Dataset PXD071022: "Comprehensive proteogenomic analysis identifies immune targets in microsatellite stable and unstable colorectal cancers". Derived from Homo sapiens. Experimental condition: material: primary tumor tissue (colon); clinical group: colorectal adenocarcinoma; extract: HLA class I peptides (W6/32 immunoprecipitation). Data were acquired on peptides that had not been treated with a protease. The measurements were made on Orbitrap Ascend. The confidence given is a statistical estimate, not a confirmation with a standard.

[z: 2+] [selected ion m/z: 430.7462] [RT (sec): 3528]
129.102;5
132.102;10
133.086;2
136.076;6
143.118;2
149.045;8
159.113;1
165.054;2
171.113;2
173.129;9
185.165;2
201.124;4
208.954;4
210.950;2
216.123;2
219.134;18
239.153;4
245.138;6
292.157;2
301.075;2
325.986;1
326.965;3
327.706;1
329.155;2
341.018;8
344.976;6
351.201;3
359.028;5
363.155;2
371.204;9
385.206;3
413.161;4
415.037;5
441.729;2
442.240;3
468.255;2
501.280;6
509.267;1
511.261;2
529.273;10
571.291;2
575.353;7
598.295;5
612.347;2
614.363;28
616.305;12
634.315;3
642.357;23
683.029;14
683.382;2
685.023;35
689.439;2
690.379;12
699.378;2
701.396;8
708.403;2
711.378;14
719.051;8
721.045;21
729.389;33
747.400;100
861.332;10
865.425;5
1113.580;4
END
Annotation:
* 132.102 = y1 +L
* 219.134 = y2 +S
* 575.353 = y5 +RSL
* 690.379 = y6 +D
* 747.400 = y7 +G
* 171.113 = b2 +IG
* 442.240 = b4 +DR
* 529.273 = b5 +S
* 642.357 = b6 +L
* 729.389 = b7 +S
* 201.124 = y2-H2O
* 511.261 = b5-H2O
* 711.378 = b7-H2O
* 143.118 = a2
* 501.280 = a5
* 614.363 = a6
* 701.396 = a7
* 329.155 = GDR internal
Potential peptides:
1. IGDRSLSL (prob. 99%)
Modified residues: none | Elemental formula: C36H65N11O13 | Precursor error: +1.8 ppm | Intensity explained: 54% | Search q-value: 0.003 | Protein: Nck-associated protein 1 (NCKAP1, Q9Y2A7) | Position in protein: 591-598 | Organism: Homo sapiens | Neutral mass: 859.478 Da